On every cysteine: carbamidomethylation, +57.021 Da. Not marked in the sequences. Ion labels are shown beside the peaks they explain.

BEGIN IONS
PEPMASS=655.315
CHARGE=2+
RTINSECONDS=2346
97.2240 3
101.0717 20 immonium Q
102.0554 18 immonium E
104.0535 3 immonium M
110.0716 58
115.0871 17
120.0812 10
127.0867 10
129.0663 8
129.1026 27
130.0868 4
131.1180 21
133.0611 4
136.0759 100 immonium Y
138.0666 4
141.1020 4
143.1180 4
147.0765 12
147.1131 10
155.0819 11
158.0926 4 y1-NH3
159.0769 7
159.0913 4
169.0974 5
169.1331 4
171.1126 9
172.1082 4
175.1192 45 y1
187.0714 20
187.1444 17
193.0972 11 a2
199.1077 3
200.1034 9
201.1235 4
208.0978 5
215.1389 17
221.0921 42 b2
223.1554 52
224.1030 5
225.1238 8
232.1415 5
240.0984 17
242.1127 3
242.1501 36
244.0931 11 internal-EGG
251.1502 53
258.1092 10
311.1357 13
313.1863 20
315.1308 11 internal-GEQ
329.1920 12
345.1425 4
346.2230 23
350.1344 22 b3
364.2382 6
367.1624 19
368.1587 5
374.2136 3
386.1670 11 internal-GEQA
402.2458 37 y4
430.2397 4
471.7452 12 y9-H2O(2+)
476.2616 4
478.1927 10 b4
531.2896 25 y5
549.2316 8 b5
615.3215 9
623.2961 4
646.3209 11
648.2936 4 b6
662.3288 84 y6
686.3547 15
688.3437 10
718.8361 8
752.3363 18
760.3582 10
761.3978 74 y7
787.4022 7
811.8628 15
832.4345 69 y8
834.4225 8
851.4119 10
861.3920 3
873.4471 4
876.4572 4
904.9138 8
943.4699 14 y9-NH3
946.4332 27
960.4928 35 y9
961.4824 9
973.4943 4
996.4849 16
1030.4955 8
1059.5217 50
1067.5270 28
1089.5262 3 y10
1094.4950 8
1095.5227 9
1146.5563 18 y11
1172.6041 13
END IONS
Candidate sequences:
1. YGEQAVMEGGLR, probability 99%
Mods: none; Calculated monoisotopic mass: 1308.6132 Da; Explained intensity: 43%; Bond coverage: 9 of 11; Protein match: Penicillin-binding protein 1A (MXAN_5181, Q1D1Y9); Location: 262-273; Species: Myxococcus xanthus; Observed mass: 1308.615 Da; Stretches of unproven order: G9-L11

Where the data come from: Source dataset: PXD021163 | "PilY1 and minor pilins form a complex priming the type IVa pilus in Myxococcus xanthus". Source species: Myxococcus xanthus DK 1622. Sample conditions: strain: DK1622 derivative. Enzyme used for proteolysis: trypsin. Measured on Q Exactive.